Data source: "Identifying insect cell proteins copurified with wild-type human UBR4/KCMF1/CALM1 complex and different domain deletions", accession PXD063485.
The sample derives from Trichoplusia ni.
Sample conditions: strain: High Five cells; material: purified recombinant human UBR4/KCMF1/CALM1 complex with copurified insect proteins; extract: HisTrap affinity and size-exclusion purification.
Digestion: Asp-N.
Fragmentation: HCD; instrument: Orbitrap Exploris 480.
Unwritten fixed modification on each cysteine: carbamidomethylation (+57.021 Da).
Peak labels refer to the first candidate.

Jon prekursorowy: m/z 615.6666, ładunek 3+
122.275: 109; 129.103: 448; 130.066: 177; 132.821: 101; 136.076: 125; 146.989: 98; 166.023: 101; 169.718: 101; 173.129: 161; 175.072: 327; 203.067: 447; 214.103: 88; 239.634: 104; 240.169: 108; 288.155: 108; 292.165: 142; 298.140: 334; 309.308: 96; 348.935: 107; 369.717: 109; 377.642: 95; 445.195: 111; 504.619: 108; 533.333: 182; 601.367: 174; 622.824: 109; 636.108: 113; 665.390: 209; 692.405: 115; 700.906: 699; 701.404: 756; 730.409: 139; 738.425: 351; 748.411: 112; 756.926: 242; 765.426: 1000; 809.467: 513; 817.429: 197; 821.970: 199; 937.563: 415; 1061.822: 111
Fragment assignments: 601.367 is y5 | 738.425 is y6 | 369.717 is y6 2+ | 809.467 is y7 | 937.563 is y8 | 533.333 is y9 2+ | 665.390 is y11 2+ | 700.906 is y12 2+ | 765.426 is y13 2+ | 821.970 is y14 2+ | 203.067 is b2 | 445.195 is b4 | 622.824 is b11 2+ | 756.926 is y13-NH3 2+ | 298.140 is b3-H2O | 175.072 is a2 | 288.155 is a3 | 292.165 is int YK | 136.076 is immonium Y | 701.404 is y12 2+ isotope
Call: DSIEATYKKAHELIRA - 0.99
Mods: none
Intensity explained: 70%
Cleavages seen: 9 of 15
Species: Trichoplusia ni
Precursor neutral mass: 1843.978 Da